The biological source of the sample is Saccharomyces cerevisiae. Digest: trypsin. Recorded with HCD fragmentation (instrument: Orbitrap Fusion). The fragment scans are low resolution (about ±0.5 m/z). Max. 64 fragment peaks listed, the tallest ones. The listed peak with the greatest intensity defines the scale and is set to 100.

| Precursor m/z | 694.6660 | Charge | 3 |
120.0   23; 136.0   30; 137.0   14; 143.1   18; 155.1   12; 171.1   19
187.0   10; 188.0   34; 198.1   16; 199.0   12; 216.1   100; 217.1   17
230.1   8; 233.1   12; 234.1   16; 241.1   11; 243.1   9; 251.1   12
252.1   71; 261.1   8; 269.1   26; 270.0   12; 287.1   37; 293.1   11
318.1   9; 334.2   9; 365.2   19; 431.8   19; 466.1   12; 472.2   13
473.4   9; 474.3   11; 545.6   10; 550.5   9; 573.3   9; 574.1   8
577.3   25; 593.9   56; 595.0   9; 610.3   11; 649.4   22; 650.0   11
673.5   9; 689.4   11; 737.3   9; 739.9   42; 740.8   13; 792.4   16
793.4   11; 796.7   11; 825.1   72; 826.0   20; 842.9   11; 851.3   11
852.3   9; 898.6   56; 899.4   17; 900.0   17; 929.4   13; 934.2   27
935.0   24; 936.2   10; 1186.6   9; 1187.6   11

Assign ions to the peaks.
120.0 immonium F | 136.0 immonium Y | 155.1 y1 | 188.0 a2 | 198.1 b2-H2O | 216.1 b2 | 252.1 y2 | 269.1 b3-H2O | 287.1 b3 | 365.2 y3 | 550.5 y15^3 | 577.3 y5 | 593.9 y11^2 | 739.9 y13^2 | 792.4 y8 | 796.7 y14^2 | 825.1 y15^2 | 898.6 y16^2 | 929.4 y9 | 934.2 y17^2 | 1186.6 y11

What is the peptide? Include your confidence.
NTAFGLYEPC(cam)HGSAPDLPK(+8), probability 99%

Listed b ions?
b2 and b3.

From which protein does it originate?
3-isopropylmalate dehydrogenase (LEU2, P04173), residues 278 to 296.

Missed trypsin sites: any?
No missed sites.

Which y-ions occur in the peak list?
y1, y2, y3, y5, y8, y9, y11, y13, y14, y15, y16 and y17.